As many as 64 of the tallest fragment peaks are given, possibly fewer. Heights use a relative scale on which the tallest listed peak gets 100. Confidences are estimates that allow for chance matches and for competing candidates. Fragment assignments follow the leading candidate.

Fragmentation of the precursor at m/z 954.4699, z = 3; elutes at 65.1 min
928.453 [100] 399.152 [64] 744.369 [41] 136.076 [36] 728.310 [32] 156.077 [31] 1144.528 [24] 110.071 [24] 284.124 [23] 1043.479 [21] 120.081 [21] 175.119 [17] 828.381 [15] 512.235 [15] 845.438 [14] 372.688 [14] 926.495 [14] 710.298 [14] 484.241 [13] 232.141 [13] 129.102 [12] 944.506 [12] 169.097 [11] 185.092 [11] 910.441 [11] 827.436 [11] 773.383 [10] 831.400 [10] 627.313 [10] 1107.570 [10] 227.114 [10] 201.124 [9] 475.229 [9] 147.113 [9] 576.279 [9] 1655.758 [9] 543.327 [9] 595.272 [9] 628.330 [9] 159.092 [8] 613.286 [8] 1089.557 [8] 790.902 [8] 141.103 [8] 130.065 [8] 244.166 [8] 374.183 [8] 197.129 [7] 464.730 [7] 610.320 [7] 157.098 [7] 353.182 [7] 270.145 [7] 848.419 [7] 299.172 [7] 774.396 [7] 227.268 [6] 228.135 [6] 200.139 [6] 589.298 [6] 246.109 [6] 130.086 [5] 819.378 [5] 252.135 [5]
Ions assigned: 928.453 -> y9, 399.152 -> internal PADD, 744.369 -> y7, 136.076 -> immonium Y, 156.077 -> y1, 1144.528 -> y11, 110.071 -> immonium H, 284.124 -> internal PAD, 1043.479 -> y10, 120.081 -> immonium F, 828.381 -> y16²⁺, 512.235 -> internal PADDL, 845.438 -> b9, 372.688 -> y7²⁺, 926.495 -> b10-H2O, 944.506 -> b10, 169.097 -> internal PA, 185.092 -> internal PS, 910.441 -> y9-H2O, 831.400 -> y8, 1107.570 -> b11, 227.114 -> y2, 201.124 -> internal SI, 475.229 -> y4, 576.279 -> y5, 1655.758 -> y16, 628.330 -> b7-H2O, 613.286 -> internal PADDLT, 1089.557 -> b11-H2O, 141.103 -> internal PA-CO, 374.183 -> y3, 197.129 -> internal VP, 464.730 -> y9²⁺, 157.098 -> internal PS-CO, 353.182 -> internal PSPA, 270.145 -> internal PAT, 299.172 -> internal VQA, 774.396 -> b8, 228.135 -> internal VQ, 200.139 -> internal VQ-CO, 589.298 -> internal PATTFA, 246.109 -> b3, 819.378 -> y16-H2O²⁺, 252.135 -> internal PAT-H2O
Sequence: TGSITSVQAVYVPADDLTDPSPATTFAH (0.99)
Mods: none
Chemical formula: C126H193N31O45
Calculated monoisotopic mass: 2860.3767 Da
Mass error: +3.9 ppm
Backbone bonds with an ion: 16 of 27
Precursor neutral mass: 2860.388 Da
Order taken from the database: T1-S3, I4-Q8, P13-L17, P22-A23

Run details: The digestion used trypsin. The technique used to fragment the peptides was HCD.